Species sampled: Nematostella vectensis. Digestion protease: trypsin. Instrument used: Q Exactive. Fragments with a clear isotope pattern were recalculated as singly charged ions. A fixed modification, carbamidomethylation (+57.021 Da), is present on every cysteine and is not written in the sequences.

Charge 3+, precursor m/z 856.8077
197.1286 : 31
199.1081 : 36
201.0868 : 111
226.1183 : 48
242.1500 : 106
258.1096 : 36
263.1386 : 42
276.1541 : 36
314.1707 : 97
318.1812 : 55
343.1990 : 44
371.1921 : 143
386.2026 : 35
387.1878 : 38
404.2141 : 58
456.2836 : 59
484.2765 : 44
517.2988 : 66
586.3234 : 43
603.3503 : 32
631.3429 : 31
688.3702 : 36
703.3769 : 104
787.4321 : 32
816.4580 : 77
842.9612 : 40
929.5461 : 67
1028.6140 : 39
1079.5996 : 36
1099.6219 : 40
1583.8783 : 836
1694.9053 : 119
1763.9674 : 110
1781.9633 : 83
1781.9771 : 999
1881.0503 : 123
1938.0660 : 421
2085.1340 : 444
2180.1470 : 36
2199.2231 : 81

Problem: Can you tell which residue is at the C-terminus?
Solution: The residue is lysine (K).

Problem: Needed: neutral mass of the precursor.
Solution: Neutral mass: 2567.401 Da; formula: (m/z − 1.00728) × 3.

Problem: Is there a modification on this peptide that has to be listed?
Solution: The answer is no.

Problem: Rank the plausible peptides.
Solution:
1. GLAELFGVPTPQSDKVLLWIQEK [0.99]

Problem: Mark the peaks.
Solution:
  276.15 y(2)
  404.21 y(3)
  517.30 y(4)
  703.38 y(5)
  816.46 y(6)
  929.55 y(7)
  1028.61 y(8)
  1583.88 y(13)
  842.96 y(14)^2+
  1781.98 y(15)
  1881.05 y(16)
  1938.07 y(17)
  2085.13 y(18)
  1099.62 y(19)^2+
  242.15 b(3)
  371.19 b(4)
  484.28 b(5)
  631.34 b(6)
  688.37 b(7)
  787.43 b(8)
  386.20 y(3)-H2O
  387.19 y(3)-NH3
  1763.97 y(15)-H2O
  343.20 a(4)
  456.28 a(5)
  603.35 a(6)
  197.13 internal VP
  199.11 internal PT
  201.09 internal AE
  226.12 internal PQ
  258.11 internal QE
  314.17 internal LAE
  318.18 internal LFG

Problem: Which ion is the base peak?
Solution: The ion y(15) gives the peak at m/z 1781.9771; it corresponds to the last 15 residues (PTPQSDKVLLWIQEK), charge 1+.

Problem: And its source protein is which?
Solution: Opine dehydrogenase domain-containing protein (NEMVEDRAFT_v1g179381, A7RLH1), residues 344 to 366.

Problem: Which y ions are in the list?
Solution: y2, y3, y4, y5, y6, y7, y8, y13, y14, y15, y16, y17, y18 and y19.

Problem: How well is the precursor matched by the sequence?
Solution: +0.5 ppm, based on a calculated m/z of 856.8073.